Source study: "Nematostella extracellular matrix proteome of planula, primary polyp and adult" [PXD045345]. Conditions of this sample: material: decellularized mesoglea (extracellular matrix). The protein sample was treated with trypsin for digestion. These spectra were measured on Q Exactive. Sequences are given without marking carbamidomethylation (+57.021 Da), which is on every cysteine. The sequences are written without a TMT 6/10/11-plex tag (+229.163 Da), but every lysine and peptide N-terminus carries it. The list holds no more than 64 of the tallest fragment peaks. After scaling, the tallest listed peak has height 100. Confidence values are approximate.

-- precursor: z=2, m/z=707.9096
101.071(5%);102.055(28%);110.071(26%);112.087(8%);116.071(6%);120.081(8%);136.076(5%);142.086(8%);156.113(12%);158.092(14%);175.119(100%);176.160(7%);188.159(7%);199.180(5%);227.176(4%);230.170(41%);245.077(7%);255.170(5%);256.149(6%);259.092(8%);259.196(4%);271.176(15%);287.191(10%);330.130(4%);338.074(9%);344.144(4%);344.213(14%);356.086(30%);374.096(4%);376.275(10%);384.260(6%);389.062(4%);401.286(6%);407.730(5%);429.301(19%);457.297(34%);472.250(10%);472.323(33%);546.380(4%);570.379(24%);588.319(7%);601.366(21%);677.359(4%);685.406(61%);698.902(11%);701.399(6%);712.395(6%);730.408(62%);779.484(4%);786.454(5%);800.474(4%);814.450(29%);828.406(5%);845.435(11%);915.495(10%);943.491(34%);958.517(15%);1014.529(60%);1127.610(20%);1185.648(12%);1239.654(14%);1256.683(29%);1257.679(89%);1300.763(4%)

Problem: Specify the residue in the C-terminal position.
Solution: Arginine (R)

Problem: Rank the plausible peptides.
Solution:
#1 GGIIDEEALLR [secure]

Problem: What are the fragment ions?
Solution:
* 175.119 = y1
* 401.286 = y3
* 472.323 = y4
* 601.366 = y5
* 730.408 = y6
* 845.435 = y7
* 958.517 = y8
* 287.191 = b1
* 344.213 = b2
* 457.297 = b3
* 570.379 = b4
* 685.406 = b5
* 814.450 = b6
* 943.491 = b7
* 1014.529 = b8
* 1127.610 = b9
* 158.092 = y1-NH3
* 271.176 = y2-NH3
* 384.260 = y3-NH3
* 712.395 = y6-H2O
* 828.406 = y7-NH3
* 259.196 = a1
* 429.301 = a3
* 786.454 = a6
* 915.495 = a7
* 698.902 = precursor-H2O^2
* 199.180 = int II-CO
* 227.176 = int II
* 245.077 = int DE
* 259.092 = int EE
* 330.130 = int EEA
* 102.055 = immonium E
* 112.087 = immonium R-NH3
* 230.170 = whole tag

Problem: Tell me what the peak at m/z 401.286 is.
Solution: The identity of the m/z 401.286 peak is y3: the last 3 residues (LLR), charge 1+.

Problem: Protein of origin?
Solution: D-3-phosphoglycerate dehydrogenase (NEMVEDRAFT_v1g170150, A7SFV8), residues 237 to 247.

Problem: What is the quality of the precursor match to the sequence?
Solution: A theoretical m/z of 707.9088 puts the error at +1.1 ppm.

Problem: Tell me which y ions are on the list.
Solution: y1, y3, y4, y5, y6, y7 and y8.